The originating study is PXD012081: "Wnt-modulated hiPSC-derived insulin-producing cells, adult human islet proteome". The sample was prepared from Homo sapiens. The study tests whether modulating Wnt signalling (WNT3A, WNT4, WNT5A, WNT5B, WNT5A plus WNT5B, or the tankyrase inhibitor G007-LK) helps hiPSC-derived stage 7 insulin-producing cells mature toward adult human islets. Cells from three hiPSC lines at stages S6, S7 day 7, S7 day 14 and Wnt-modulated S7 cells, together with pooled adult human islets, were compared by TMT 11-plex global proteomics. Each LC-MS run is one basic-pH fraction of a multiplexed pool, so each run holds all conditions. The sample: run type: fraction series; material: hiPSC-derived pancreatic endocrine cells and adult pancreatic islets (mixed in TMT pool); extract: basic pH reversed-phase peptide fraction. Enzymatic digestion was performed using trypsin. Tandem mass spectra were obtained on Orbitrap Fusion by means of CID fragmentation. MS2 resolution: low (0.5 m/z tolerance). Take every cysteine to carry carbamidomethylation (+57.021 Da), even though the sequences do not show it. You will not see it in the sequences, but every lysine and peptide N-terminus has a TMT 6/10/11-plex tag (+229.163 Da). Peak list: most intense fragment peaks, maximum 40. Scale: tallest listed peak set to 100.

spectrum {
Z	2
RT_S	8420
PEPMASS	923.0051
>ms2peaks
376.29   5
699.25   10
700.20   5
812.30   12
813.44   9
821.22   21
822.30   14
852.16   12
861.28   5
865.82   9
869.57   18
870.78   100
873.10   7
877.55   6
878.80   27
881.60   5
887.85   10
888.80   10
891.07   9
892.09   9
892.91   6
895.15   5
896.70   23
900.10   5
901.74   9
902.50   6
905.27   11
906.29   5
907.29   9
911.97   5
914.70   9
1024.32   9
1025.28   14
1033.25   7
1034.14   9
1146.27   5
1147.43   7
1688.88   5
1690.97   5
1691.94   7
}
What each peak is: 376.29 (y1 +K) | 699.25 (y3 +CY) | 812.30 (y4 +I) | 1024.32 (y6 +LV) | 821.22 (b5) | 914.70 (prec-NH3++) | 700.20 (y3 13C) | 822.30 (b5 13C)
Putative peptide: SQNFDLVICYK (90%)
Modified residues: only the fixed ones; Elemental formula: C78[13C]8H135N17[15N]2O23S; Precursor mass error: +2.6 ppm; Share of listed intensity explained: 18%; Bond coverage: 4 of 10; Residues whose order the peaks leave open: S1-D5, L6-V7, C9-Y10